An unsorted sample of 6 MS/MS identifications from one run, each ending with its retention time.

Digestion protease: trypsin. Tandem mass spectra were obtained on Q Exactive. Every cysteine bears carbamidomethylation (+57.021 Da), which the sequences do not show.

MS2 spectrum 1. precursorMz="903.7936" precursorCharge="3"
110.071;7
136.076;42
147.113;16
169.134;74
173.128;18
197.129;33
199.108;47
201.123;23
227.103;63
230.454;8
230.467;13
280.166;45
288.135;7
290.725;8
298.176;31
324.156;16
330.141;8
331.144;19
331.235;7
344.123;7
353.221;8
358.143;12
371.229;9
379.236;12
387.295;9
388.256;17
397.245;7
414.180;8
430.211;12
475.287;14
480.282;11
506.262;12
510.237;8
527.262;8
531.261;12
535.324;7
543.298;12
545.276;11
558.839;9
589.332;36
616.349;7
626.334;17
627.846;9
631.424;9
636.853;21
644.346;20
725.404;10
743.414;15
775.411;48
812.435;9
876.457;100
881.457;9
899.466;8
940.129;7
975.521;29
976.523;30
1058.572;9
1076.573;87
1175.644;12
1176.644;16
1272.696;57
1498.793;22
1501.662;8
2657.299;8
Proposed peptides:
  VTLGCLVSSYMPEPVTVTWNSGALK [99%]
Peaks accounted for:
mz,ion
136.076,imm. Y
147.113,y1+
169.134,internal PV-CO
173.128,a2+
197.129,internal PV
199.108,internal PE-CO
201.123,b2+
227.103,internal PE
280.166,internal PVT-H2O
288.135,internal TW
298.176,internal PVT
324.156,internal PEP
330.141,internal NSGA
331.144,internal LGC
331.235,y3+
353.221,b4-H2O+
358.143,internal MPE
371.229,b4+
388.256,y4+
397.245,internal PVTV
430.211,internal GCLV
475.287,y5+
531.261,b5+
589.332,y6+
616.349,a6+
626.334,b6-H2O+
627.846,y12-H2O++
636.853,y12++
644.346,b6+
725.404,b7-H2O+
743.414,b7+
775.411,y7+
812.435,b8-H2O+
876.457,y8+
899.466,b9-H2O+
975.521,y9+
976.523,y9+ isotope
1058.572,y10-H2O+
1076.573,y10+
1175.644,y11+
1176.644,y11+ isotope
1272.696,y12+
1498.793,y14+
Recorded at 52.2 min

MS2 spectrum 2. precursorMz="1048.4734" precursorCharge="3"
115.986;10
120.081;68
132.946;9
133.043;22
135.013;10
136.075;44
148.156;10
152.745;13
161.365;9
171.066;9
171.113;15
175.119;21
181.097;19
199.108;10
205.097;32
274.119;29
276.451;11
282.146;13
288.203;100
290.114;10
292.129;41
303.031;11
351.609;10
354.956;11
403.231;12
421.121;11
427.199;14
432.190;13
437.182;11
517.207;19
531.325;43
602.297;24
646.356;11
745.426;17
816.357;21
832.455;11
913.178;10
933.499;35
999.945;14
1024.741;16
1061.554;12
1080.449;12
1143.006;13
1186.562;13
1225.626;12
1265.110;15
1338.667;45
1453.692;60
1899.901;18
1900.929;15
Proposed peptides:
  FGSYCPTTCGIADFLN(deam)NYQTSVDKDLR [95%]
Peaks accounted for:
mz,ion
120.081,imm. F
133.043,imm. C(cam)
136.075,imm. Y
171.113,internal GI
175.119,y1+
181.097,internal PT-H2O
199.108,internal PT
205.097,b2+
274.119,b3-H2O+
288.203,y2+
292.129,b3+
403.231,y3+
432.190,internal TCGI
437.182,b4-H2O+
517.207,internal PTTCG
531.325,y4+
646.356,y5+
745.426,y6+
832.455,y7+
933.499,y8+
1061.554,y9+
1265.110,y22++
1338.667,y11+
1453.692,y12+
1899.901,y16+
Recorded at 41.5 min

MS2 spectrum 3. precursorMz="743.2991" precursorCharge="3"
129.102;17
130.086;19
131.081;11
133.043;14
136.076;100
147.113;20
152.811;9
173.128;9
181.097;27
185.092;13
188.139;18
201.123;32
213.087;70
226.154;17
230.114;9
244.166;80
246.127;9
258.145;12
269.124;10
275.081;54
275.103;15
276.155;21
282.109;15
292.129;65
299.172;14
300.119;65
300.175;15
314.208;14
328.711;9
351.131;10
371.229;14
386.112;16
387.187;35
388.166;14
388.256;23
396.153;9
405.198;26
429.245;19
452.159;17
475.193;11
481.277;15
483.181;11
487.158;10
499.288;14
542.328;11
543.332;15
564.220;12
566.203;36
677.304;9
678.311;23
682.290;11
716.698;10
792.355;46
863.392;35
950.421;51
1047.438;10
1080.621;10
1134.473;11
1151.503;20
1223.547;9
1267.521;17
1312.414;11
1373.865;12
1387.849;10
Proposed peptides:
  YQCNPDSPDSNSANCIEEK [99%]
Peaks accounted for:
mz,ion
129.102,y1-H2O+
130.086,y1-NH3+
133.043,imm. C(cam)
136.076,imm. Y
147.113,y1+
185.092,internal SP
213.087,internal PD
258.145,y2-H2O+
275.081,internal CN
275.103,b2-NH3+
276.155,y2+
282.109,internal PDS-H2O
292.129,b2+
300.119,internal PDS
387.187,y3-H2O+
388.166,internal NCI
405.198,y3+
452.159,b3+
487.158,internal CNPD
566.203,b4+
678.311,y5+
682.290,y12++
792.355,y6+
863.392,y7+
950.421,y8+
1047.438,y9-NH3+
1134.473,y10-NH3+
1151.503,y10+
Recorded at 15.1 min

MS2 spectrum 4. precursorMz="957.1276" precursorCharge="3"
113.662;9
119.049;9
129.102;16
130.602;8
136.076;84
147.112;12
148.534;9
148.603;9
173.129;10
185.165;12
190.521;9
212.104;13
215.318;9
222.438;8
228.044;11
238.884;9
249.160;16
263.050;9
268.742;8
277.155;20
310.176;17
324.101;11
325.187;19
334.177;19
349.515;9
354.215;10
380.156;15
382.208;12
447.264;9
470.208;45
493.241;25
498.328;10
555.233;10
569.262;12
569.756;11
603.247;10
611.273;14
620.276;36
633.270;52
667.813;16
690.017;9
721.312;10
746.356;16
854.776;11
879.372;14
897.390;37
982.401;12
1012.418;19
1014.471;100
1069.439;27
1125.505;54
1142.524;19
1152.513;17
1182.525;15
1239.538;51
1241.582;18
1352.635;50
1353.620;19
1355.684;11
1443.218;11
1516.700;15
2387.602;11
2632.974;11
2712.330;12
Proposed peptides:
  SLGPHSCSAN(deam)GLGLYLVQGPNLYCYK [99%]
Peaks accounted for:
mz,ion
129.102,y1-H2O+
136.076,imm. Y
147.112,y1+
173.129,a2+
212.104,internal PN
249.160,internal LY-CO
277.155,internal LY
310.176,y2+
324.101,internal YC
325.187,internal PNL
334.177,internal GLY
382.208,internal VQGP
447.264,internal LGLY
470.208,y3+
611.273,b13-H2O++
620.276,b13++
633.270,y4+
667.813,b14-H2O++
721.312,b7-H2O+
746.356,y5+
879.372,b9-H2O+
897.390,b9+
1012.418,b10+
1014.471,y8+
1069.439,b11+
1125.505,y9-NH3+
1142.524,y9+
1182.525,b12+
1239.538,b13+
1352.635,b14+
1353.620,b25-NH3++
Recorded at 41.3 min

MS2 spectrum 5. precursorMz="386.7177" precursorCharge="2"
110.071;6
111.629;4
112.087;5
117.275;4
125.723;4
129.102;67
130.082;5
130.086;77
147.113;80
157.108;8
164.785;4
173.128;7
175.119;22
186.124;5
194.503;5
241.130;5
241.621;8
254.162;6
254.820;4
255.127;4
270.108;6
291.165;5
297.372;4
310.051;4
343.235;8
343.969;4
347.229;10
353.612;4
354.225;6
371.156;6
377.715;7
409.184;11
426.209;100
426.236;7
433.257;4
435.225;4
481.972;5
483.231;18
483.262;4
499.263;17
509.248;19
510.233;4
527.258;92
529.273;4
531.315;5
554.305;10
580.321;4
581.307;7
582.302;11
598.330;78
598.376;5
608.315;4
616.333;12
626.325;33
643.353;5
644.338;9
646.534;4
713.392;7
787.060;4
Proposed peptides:
  RPGDTVK [98%]
Peaks accounted for:
mz,ion
112.087,imm. R-NH3
129.102,y1-H2O+
130.086,y1-NH3+
147.113,y1+
254.162,b2+
255.127,b5-H2O++
270.108,internal PGD
347.229,y3+
371.156,internal PGDT
377.715,precursor-H2O++
409.184,b4-NH3+
426.209,b4+
499.263,a5+
509.248,b5-H2O+
510.233,b5-NH3+
527.258,b5+
598.330,a6+
608.315,b6-H2O+
616.333,y6+
626.325,b6+
Recorded at 6.2 min

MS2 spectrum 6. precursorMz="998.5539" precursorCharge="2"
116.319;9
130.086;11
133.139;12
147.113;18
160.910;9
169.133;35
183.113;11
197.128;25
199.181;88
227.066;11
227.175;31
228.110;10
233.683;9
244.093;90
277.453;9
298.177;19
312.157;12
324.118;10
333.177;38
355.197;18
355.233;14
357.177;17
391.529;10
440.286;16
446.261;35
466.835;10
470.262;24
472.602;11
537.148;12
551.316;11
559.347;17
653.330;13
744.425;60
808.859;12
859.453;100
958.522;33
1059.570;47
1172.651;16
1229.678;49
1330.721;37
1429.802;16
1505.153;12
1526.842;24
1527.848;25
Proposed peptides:
  LIQDPVTGLTVN(deam)GQIIGEK [99%]
Peaks accounted for:
mz,ion
130.086,y1-NH3+
147.113,y1+
169.133,internal PV-CO
197.128,internal PV
199.181,a2+
227.175,b2+
244.093,internal QD
298.177,internal PVT
312.157,internal DPV
333.177,y3+
355.197,internal PVTG
355.233,b3+
357.177,internal IQD
446.261,y4+
470.262,b4+
559.347,y5+
744.425,y7+
859.453,y8+
958.522,y9+
1059.570,y10+
1172.651,y11+
1229.678,y12+
1330.721,y13+
1429.802,y14+
1526.842,y15+
1527.848,y15+ isotope
Recorded at 38.3 min